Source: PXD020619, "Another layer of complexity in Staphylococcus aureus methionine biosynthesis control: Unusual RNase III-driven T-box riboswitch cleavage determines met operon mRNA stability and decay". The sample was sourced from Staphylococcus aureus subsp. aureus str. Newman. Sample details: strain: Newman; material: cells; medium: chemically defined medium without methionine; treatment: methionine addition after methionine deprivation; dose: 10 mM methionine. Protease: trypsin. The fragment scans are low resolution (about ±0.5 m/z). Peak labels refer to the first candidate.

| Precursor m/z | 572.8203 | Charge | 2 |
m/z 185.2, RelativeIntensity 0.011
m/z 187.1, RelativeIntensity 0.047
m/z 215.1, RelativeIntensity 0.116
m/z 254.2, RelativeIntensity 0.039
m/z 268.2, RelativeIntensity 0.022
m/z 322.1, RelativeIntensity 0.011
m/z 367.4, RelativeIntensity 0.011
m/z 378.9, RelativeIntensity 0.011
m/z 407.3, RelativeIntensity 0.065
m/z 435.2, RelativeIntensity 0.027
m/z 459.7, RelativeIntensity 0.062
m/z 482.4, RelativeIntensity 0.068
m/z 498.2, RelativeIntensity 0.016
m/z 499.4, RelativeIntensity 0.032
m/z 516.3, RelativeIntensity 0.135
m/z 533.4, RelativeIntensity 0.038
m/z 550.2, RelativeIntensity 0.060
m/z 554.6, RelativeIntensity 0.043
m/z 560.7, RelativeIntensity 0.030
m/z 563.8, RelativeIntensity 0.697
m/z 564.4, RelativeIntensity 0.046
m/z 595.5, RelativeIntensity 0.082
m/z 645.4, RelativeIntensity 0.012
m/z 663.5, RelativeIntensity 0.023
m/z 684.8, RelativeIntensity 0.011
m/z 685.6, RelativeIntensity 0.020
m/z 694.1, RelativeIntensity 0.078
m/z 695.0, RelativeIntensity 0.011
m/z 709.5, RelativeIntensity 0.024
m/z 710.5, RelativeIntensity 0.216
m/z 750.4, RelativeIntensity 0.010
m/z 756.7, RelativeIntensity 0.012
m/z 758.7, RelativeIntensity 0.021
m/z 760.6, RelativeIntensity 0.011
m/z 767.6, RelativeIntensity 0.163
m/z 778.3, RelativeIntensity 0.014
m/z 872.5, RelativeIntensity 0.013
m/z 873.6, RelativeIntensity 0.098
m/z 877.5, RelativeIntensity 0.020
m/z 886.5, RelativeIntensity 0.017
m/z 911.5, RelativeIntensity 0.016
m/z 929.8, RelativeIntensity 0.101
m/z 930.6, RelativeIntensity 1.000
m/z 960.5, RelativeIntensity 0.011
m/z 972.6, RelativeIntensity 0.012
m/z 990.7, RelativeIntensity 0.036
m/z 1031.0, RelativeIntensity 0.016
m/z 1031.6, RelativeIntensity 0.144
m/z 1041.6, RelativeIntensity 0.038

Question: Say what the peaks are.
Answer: 268.2 (y_2); 482.4 (y_4); 595.5 (y_5); 710.5 (y_6); 873.6 (y_7); 930.6 (y_8); 1031.6 (y_9); 516.3 (y_9++); 215.1 (b_2); 435.2 (b_4); 550.2 (b_5); 663.5 (b_6); 877.5 (b_8); 990.7 (b_9); 254.2 (b_3-H2O); 972.6 (b_9-H2O); 187.1 (a_2); 407.3 (a_4); 563.8 (p-H2O++)

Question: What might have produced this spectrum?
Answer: LTGYDIDVIK[Label:13C(6)15N(2)]
Confidence: secure

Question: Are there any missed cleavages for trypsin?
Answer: No missed sites.

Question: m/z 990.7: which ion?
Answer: Ion b_9 is the peak at m/z 990.7: the first 9 residues (LTGYDIDVI), charge 1+.

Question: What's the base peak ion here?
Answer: m/z 930.6 = y_8; the last 8 residues (GYDIDVIK), charge 1+.